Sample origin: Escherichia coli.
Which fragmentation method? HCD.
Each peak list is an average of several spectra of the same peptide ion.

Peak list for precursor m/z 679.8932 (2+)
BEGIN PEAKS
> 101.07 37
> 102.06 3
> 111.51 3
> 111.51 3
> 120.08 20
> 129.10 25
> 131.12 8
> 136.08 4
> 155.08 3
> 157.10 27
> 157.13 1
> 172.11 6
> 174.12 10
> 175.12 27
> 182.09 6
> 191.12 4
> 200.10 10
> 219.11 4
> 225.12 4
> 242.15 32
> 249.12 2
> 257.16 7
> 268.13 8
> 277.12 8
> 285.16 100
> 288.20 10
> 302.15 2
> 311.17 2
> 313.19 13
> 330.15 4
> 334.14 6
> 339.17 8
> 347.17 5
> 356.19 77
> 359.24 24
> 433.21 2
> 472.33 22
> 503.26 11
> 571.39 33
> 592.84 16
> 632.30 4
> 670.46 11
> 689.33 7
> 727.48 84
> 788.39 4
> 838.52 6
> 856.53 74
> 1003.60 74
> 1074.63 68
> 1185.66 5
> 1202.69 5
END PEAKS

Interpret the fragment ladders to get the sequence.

Since the precursor at m/z 679.8932 has charge 2+, its neutral mass is 1357.772 Da.

Reading the y ions from the C-terminus, with water plus a proton (19.018) as the start:
y1 175.12: +156.10 = R
y2 288.20: +113.08 = L/I
y3 359.24: +71.04 = A
y4 472.33: +113.09 = L/I
y5 571.39: +99.06 = V
y6 670.46: +99.07 = V
y7 727.48: +57.02 = G
y8 856.53: +129.05 = E
y9 1003.60: +147.07 = F
y10 1074.63: +71.03 = A
y11 1202.69: +128.06 = Q
From the last y ion to the intact peptide (MH+): 156.09 = maybe R, or G + V; order not shown

Here is the b series, read from the N-terminus and starting from a proton (1.007):
b? 157.10: +156.09 = maybe R, or G + V; order not shown
b? 285.16: +128.06 = Q
b? 356.19: +71.03 = A
b? 503.26: +147.07 = F
b? 632.30: +129.04 = E
b? 689.33: +57.03 = G
b? 788.39: +99.06 = V

These singly charged ions give only part of the sequence: [156.09]QAFEGVVLALR. L is written for L/I.

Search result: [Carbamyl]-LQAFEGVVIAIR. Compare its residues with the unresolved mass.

[Carbamyl]-L accounts for the 156.09 gap (calc. 156.090).
The peptide's calculated mass is 1357.772 Da.

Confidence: 99%
Ion assignments:
285.16	b(2)
727.48	y(7)
356.19	b(3)
1003.60	y(9)
856.53	y(8)
1074.63	y(10)
101.07	imm. Q
571.39	y(5)
175.12	y(1)
157.10	b(1)
129.10	a(1)
359.24	y(3)
472.33	y(4)
120.08	imm. F
592.84	y(11)-H2O++
670.46	y(6)
503.26	b(4)
200.10	int. QA
288.20	y(2)
268.13	b(2)-NH3
277.12	int. FE
339.17	b(3)-NH3
689.33	b(6)
257.16	a(2)
172.11	int. QA-CO
838.52	y(8)-H2O
334.14	int. FEG
347.17	int. QAF
1185.66	y(11)-NH3
1202.69	y(11)
219.11	int. AF
632.30	b(5)
191.12	int. AF-CO
788.39	b(7)
102.06	imm. E
249.12	int. FE-CO
433.21	int. FEGV